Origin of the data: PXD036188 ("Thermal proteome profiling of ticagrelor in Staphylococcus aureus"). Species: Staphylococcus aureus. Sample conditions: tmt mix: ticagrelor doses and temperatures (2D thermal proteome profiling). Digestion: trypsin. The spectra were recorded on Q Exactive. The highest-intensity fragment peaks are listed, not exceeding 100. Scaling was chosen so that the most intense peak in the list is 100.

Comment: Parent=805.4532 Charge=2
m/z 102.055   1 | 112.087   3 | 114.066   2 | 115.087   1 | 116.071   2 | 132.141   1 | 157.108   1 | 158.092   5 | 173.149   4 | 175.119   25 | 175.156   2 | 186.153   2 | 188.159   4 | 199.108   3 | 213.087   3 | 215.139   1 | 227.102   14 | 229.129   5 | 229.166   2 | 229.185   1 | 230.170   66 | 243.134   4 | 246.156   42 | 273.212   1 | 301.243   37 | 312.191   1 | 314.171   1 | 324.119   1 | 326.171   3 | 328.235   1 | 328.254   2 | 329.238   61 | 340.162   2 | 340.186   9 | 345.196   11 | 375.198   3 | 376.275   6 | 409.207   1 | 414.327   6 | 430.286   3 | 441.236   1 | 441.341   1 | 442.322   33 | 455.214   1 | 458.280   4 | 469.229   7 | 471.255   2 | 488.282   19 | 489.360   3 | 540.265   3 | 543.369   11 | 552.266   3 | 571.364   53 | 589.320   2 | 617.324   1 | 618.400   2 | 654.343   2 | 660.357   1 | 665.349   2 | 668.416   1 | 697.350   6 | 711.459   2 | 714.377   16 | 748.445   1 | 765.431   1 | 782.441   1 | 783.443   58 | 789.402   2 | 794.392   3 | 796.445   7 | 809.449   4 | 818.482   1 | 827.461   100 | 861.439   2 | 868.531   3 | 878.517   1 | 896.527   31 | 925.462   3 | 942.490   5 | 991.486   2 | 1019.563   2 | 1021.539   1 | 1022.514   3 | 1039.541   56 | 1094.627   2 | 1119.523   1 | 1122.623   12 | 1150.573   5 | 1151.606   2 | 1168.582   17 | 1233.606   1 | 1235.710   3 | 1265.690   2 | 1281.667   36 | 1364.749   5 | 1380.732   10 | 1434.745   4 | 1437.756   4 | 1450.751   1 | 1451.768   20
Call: (tmt)-VIEPDLPELEAR (99%)
Modified residues: a TMT 6/10/11-plex tag on the N-terminus
Theoretical neutral mass: 1608.8926 Da
Mass error: -0.5 ppm
Intensity explained: 86%
Backbone bonds with an ion: 11 of 11
Neutral mass: 1608.892 Da
Residues whose order the peaks leave open: none
Annotated peaks: 102.06 = imm. E | 112.09 = imm. R-17 | 157.11 = y1-18 | 158.09 = y1-17 | 175.12 = y1 | 199.11 = EP-28 internal | 213.09 = PD internal | 215.14 = IE-28 internal | 227.10 = EP internal | 229.13 = y2-17 | 230.17 = intact tag | 243.13 = IE internal | 246.16 = y2 | 301.24 = a1 | 314.17 = LEA internal | 326.17 = PDL internal | 329.24 = b1 | 340.19 = IEP internal | 375.20 = y3 | 414.33 = a2 | 442.32 = b2 | 455.21 = IEPD internal | 469.23 = PELE internal | 471.26 = y4-17 | 488.28 = y4 | 540.27 = PELEA internal | 543.37 = a3 | 552.27 = PDLPE internal | 571.36 = b3 | 617.32 = y5 | 665.35 = PDLPEL internal | 668.42 = b4 | 697.35 = y6-17 | 714.38 = y6 | 765.43 = b5-18 | 783.44 = b5 | 796.45 = precursor-18^2+ | 809.45 = y7-18 | 827.46 = y7 | 868.53 = a6 | 878.52 = b6-18 | 896.53 = b6 | 925.46 = y8-17 | 942.49 = y8 | 1021.54 = y9-18 | 1022.51 = y9-17 | 1039.54 = y9 | 1094.63 = a8 | 1122.62 = b8 | 1150.57 = y10-18 | 1168.58 = y10 | 1235.71 = b9 | 1281.67 = y11 | 1364.75 = b10